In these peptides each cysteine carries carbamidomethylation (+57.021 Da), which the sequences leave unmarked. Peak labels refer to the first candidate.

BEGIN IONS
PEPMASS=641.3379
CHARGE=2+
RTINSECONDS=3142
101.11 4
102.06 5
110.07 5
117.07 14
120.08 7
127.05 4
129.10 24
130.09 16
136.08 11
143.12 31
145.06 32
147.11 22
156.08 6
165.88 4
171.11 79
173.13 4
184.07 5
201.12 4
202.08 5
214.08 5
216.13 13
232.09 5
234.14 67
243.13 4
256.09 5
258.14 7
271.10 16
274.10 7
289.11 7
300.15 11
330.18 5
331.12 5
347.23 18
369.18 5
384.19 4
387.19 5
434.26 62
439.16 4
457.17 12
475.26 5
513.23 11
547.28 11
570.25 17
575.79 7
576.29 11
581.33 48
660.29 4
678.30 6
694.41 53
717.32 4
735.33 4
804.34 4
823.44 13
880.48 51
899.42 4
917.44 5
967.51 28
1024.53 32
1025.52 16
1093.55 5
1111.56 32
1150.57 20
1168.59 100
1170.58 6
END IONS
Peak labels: 147.11 is y1 +K, 234.14 is y2 +S, 347.23 is y3 +I, 434.26 is y4 +S, 581.33 is y5 +F, 694.41 is y6 +L, 880.48 is y8 +GE, 967.51 is y9 +S, 1024.53 is y10 +G, 1111.56 is y11 +S, 1168.59 is y12 +G, 171.11 is b2 +IG, 258.14 is b3 +S, 129.10 is y1-H2O, 130.09 is y1-NH3, 216.13 is y2-H2O, 475.26 is y9-H2O 2+, 1093.55 is y11-H2O, 547.28 is y11-H2O 2+, 1150.57 is y12-H2O, 575.79 is y12-H2O 2+, 576.29 is y12-NH3 2+, 384.19 is b5-H2O, 570.25 is b7-H2O, 917.44 is b10-H2O, 143.12 is a2, 117.07 is int GS-CO, 127.05 is int GS-H2O, 145.06 is int GS, 173.13 is int SI-CO, 184.07 is int GSG-H2O, 201.12 is int SI, 202.08 is int GSG, 214.08 is int SGS-H2O, 232.09 is int SGS, 243.13 is int EL, 256.09 is int SGE-H2O, 274.10 is int SGE, 289.11 is int GSGS, 300.15 is int GEL, 331.12 is int GSGE, 387.19 is int SGEL, 101.11 is immonium K, 102.06 is immonium E, 120.08 is immonium F
Top hit: IGSGSGELFSISK - confident, 99%
Chemical formula: C56H92N14O20 | Theoretical neutral mass: 1280.6612 Da | Mass error: +0.0 ppm | Backbone bonds with an ion: 11 of 12 | Measured neutral mass: 1280.661 Da | Termini: one end was not made by the enzyme

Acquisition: Origin (species): Bacillus amyloliquefaciens. Conditions of this sample: strain: Ba168 (CGMCC 6462); material: culture supernatant proteins; medium: inorganic nitrogen medium (glucose, ammonium sulfate); time: 72 h; extract: ammonium sulfate precipitate, tryptic digest. The sample was digested using trypsin. The mass spectrometer used for acquisition was Q Exactive.